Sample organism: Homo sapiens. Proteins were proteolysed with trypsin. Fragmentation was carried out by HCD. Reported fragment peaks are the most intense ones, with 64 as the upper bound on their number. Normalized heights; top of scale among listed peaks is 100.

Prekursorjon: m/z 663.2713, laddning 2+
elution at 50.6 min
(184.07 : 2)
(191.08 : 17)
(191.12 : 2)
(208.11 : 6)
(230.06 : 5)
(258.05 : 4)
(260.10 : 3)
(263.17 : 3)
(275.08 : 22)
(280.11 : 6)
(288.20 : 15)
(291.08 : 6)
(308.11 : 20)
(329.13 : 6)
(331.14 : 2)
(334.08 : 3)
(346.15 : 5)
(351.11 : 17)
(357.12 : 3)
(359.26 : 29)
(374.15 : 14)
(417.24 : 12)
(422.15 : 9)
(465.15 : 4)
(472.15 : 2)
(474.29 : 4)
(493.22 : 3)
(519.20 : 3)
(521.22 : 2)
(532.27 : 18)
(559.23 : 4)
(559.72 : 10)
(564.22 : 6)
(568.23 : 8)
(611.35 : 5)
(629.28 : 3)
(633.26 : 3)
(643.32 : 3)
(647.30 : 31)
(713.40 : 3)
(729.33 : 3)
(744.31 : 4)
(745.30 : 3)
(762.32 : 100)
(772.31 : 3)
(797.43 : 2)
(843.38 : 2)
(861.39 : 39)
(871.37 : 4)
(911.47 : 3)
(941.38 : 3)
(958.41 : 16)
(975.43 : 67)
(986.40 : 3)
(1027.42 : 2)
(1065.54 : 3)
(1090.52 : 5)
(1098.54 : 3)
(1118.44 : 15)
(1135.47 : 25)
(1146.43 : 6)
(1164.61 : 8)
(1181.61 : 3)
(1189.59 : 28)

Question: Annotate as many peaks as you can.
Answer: y6 at 762.32, y8 at 975.43, y7 at 861.39, y5 at 647.30, y9 at 1135.47, internal C(cam)N at 275.08, y4 at 532.27, b1 at 191.08, b2 at 351.11, y8-17 at 958.41, y2 at 288.20, y9-17 at 1118.44, internal C(cam)NV at 374.15, y3 at 417.24, y9-17^2+ at 559.72, y9^2+ at 568.23, b4 at 564.22, b3 at 465.15, y6-18 at 744.31, y9-18^2+ at 559.23, y5-18 at 629.28, y6-17 at 745.30, y7-18 at 843.38

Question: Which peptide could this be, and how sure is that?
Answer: (carb)-FC(cam)NVDDDELR - confident, 99%

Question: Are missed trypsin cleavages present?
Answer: No site was missed.

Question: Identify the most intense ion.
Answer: The signal at m/z 762.32 is annotated y6: the last 6 residues (DDDELR), charge 1+.

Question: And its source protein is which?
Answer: Cullin-associated NEDD8-dissociated protein 1 (CAND1, Q86VP6), residues 263 to 272.